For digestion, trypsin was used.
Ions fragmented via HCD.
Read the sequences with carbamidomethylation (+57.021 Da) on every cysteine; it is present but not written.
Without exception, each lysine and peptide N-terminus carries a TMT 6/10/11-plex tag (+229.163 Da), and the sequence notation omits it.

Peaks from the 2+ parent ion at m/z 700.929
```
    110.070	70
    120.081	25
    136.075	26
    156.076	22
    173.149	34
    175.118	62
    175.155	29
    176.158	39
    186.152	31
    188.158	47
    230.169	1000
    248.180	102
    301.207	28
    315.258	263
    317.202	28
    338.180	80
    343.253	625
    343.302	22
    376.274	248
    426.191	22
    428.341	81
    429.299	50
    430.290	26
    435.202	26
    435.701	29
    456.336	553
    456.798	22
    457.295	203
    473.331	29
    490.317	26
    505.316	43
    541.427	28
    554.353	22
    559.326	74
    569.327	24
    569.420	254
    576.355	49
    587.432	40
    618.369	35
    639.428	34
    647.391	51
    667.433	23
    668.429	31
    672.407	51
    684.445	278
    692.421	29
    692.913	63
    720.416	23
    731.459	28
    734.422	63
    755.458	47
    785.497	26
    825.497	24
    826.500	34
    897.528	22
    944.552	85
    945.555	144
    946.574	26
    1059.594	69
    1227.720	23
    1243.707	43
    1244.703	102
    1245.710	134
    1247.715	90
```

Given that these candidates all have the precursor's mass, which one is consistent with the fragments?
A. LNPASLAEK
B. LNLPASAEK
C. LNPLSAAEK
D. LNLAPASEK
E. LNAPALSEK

C; LNPLSAAEK. Ion types: b and y; matched: 8 for A, 9 for B, 11 for C, 5 for D and 5 for E.

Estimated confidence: high
Peak assignments: [(230.169, "whole tag"), (315.258, "a1"), (343.253, "b1"), (376.274, "y1"), (429.299, "a2"), (457.295, "b2"), (505.316, "y2"), (554.353, "b3"), (559.326, "y3-NH3"), (576.355, "y3"), (647.391, "y4"), (667.433, "b4"), (692.421, "prec-NH3²⁺"), (734.422, "y5"), (825.497, "b6"), (944.552, "y7")]